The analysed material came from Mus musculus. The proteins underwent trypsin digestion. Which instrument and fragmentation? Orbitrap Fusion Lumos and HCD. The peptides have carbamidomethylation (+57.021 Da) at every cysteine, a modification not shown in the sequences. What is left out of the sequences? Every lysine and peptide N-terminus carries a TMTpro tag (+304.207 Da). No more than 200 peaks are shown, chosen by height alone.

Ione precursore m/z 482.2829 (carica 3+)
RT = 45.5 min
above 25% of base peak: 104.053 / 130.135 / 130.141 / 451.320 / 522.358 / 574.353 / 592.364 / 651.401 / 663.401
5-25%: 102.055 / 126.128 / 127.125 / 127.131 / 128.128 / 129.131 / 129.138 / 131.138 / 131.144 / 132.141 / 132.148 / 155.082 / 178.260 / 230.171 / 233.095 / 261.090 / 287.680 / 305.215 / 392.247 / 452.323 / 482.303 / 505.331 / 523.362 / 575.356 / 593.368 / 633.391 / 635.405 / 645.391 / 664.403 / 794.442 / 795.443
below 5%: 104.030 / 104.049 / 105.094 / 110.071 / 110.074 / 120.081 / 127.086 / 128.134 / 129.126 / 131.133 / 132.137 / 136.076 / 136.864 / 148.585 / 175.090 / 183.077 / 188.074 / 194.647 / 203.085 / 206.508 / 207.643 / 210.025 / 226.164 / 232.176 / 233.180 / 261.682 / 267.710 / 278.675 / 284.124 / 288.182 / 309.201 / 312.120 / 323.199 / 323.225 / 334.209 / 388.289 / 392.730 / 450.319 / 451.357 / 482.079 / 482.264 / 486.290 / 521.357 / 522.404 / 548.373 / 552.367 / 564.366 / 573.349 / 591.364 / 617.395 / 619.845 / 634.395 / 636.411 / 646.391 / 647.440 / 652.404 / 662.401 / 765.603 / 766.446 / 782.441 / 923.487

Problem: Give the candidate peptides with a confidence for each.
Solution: SLSAMEAK
ID confidence: confident
Not ruled out: n/a

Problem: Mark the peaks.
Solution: 102.055: imm. E | 104.053: imm. M | 126.128: tag reporter | 127.125: tag reporter | 127.131: tag reporter | 128.128: tag reporter | 128.134: tag reporter | 129.126: tag reporter | 129.131: tag reporter | 129.138: tag reporter | 130.135: tag reporter | 130.141: tag reporter | 131.133: tag reporter | 131.138: tag reporter | 131.144: tag reporter | 132.137: tag reporter | 132.141: tag reporter | 132.148: tag reporter | 175.090: int AM-CO | 203.085: int AM | 226.164: y1++ | 233.095: int ME-CO | 261.090: int ME | 261.682: y2++ | 305.215: intact tag | 392.247: b1 | 451.320: y1 | 452.323: y1 13C | 505.331: b2 | 522.358: y2 | 523.362: y2 13C | 564.366: a3 | 574.353: b3-H2O | 575.356: b3-H2O 13C | 592.364: b3 | 593.368: b3 13C | 633.391: y3-H2O | 634.395: y3-H2O 13C | 635.405: a4 | 636.411: a4 13C | 645.391: b4-H2O | 646.391: b4-H2O 13C | 651.401: y3 | 652.404: y3 13C | 663.401: b4 | 664.403: b4 13C | 766.446: a5 | 782.441: y4 | 794.442: b5 | 795.443: b5 13C | 923.487: b6

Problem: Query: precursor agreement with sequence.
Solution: The error is +1.1 ppm relative to the theoretical m/z of 482.2824.